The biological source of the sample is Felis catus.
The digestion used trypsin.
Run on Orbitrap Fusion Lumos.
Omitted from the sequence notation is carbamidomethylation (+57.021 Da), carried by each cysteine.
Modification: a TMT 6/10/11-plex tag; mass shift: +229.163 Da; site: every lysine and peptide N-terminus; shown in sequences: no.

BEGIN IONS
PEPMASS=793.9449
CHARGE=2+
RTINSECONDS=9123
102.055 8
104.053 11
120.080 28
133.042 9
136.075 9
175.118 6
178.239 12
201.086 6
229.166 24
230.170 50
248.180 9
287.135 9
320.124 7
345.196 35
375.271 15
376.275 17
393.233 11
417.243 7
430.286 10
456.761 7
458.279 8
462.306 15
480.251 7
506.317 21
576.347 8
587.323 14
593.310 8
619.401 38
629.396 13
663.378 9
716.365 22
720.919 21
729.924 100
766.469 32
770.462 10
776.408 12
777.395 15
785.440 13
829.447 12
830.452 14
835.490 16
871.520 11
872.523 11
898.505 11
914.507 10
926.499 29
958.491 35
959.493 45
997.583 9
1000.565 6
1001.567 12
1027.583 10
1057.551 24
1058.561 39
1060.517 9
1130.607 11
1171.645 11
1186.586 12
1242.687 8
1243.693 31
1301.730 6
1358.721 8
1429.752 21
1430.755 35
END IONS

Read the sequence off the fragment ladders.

Precursor neutral mass is 1585.875 Da (m/z 793.9449, charge state 2+).

y series, C-terminal end first, starting from the mass of water plus a proton (19.018):
y(n) 417.243: +398.225 = an unassigned stretch
y(n) 629.396: +212.153 = a gap consistent with L/I + V
y(n) 871.520: +242.124 = a gap consistent with E + L/I
y(n) 1000.565: +129.045 = E
y(n) 1242.687: +242.122 = a gap consistent with E + L/I
Subtract the last y ion from the whole peptide (MH+): 344.20 = D with the terminal +229.16

b series, read from the N-terminus, starting from a proton (1.007):
b1 345.196: +344.189 = D with the terminal +229.16
b2 458.279: +113.083 = L/I
b3 587.323: +129.044 = E
b4 716.365: +129.042 = E
b5 829.447: +113.082 = L/I
b6 958.491: +129.044 = E
b7 1057.551: +99.060 = V

Given the precursor mass, the b ion at 1057.551 and the y ion at 417.243 break bonds that are 113.10 apart: L/I

Result: DLEELEVL{398.225}, incomplete where a mass is shown. L = Leu or Ile.

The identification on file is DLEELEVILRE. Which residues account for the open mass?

LRE accounts for the 398.225 gap (calc. 398.228).
The peptide's calculated mass is 1585.877 Da.

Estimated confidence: secure, 99%
Matched peaks: 417.243 -> y3; 629.396 -> y5; 871.520 -> y7; 1000.565 -> y8; 1242.687 -> y10; 345.196 -> b1; 458.279 -> b2; 587.323 -> b3; 716.365 -> b4; 829.447 -> b5; 958.491 -> b6; 1057.551 -> b7; 287.135 -> y2-NH3; 430.286 -> a2; 102.055 -> immonium E; 230.170 -> cleaved tag; 872.523 -> y7 13C